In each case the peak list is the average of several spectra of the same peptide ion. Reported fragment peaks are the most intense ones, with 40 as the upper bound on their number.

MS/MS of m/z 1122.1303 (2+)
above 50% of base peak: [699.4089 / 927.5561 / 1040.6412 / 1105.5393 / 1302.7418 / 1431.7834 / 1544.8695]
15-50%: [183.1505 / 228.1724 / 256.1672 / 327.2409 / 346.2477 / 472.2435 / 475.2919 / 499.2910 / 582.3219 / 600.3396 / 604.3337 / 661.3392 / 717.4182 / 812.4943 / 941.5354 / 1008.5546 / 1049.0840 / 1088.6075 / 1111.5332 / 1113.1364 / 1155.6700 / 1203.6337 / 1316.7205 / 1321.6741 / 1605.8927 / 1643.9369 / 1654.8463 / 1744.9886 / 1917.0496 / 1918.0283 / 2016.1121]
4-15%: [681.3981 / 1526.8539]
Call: VKVGDTVIEFDLPLLEEKAK (confidence 99%)
Mods: none; Molecular formula: C103H171N23O32; Intensity explained: 80%; Source protein: PTS system glucose-specific EIIA component (crr, P69783); Location: 114-133; Taxon: Escherichia coli; Order not fixed by the main ion series: V1-K2, G4-D5, P13-L14, K18-A19
Annotated peaks: y13 1544.8695; y12 1431.7834; y8 927.5561; y9 1040.6412; y11 1302.7418; b7 699.4089; b11 1203.6337; b8 812.4943; b12 1316.7205; precursor-H2O++ 1113.1364; y10 1155.6700; b5 499.2910; y15 1744.9886; b9 941.5354; y17 1917.0496; b2 228.1724; y14 1643.9369; y18++ 1008.5546; y4 475.2919; y5 604.3337; y17 M+1 1918.0283; b6 600.3396; b3 327.2409; y3 346.2477; b19++ 1049.0840; int. PLLEE 582.3219; b10 1088.6075; y6 717.4182; y18 2016.1121; b7-H2O 681.3981; b14 1526.8539

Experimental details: Taxon: Escherichia coli. The peptide ions were fragmented by HCD.